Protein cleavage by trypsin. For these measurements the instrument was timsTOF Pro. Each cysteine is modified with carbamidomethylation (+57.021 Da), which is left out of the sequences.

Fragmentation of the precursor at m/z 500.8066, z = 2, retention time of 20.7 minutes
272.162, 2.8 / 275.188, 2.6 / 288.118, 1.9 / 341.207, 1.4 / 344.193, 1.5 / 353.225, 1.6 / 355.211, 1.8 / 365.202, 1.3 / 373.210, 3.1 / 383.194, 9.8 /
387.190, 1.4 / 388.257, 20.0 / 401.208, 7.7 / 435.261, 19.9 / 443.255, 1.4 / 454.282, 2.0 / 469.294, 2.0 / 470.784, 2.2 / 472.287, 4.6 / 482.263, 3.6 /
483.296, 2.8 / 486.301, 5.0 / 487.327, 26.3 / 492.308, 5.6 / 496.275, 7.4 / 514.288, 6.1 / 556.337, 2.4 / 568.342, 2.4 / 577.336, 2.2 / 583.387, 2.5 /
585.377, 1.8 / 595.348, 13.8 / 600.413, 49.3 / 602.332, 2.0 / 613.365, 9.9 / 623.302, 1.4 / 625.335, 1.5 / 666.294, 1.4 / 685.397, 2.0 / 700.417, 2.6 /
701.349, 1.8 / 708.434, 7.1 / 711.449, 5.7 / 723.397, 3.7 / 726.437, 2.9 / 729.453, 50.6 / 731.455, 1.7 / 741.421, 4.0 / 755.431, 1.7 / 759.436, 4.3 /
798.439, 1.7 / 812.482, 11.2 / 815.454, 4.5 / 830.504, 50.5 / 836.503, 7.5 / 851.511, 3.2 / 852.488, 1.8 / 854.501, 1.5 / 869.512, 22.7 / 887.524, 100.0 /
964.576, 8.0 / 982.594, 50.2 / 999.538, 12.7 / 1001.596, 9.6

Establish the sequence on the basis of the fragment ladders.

The precursor, m/z 500.8066 with charge state 2+, has neutral mass 999.599 Da.

With water plus a proton (19.018) as the starting point, the y ladder from the C-terminus reads:
y? 388.257: +369.239 = a gap that this step does not resolve
y? 487.327: +99.070 = V
y? 600.413: +113.086 = L/I
y? 729.453: +129.040 = E
y? 830.504: +101.051 = T
y? 887.524: +57.020 = G
MH+ minus the last y ion: 113.08 = L/I

b-ion ladder, read starting at the N-terminus, from a single proton (1.007):
b? 272.162: +271.155 = a gap that this step does not resolve
b? 401.208: +129.046 = E
b? 514.288: +113.080 = L/I
b? 613.365: +99.077 = V
b? 726.437: +113.072 = L/I
b? 854.501: +128.064 = Q
Interval from the last b ion to the full peptide (MH+ less H2O): 128.09 = K

Matched peptide: LGTEIVLQK. Calculated mass: 999.596 Da. Telling L from I takes more than these masses.

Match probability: 0.99
Identified fragments: {"272.162": "b_3", "288.118": "GTE internal", "373.210": "a_4", "383.194": "b_4-H2O", "388.257": "y_3", "401.208": "b_4", "435.261": "y_8-H2O++", "443.255": "TEIV internal", "487.327": "y_4", "496.275": "b_5-H2O", "514.288": "b_5", "583.387": "y_5-NH3", "595.348": "b_6-H2O", "600.413": "y_5", "613.365": "b_6", "708.434": "b_7-H2O", "711.449": "y_6-H2O", "726.437": "b_7", "729.453": "y_6", "812.482": "y_7-H2O", "830.504": "y_7", "854.501": "b_8", "869.512": "y_8-H2O", "887.524": "y_8"}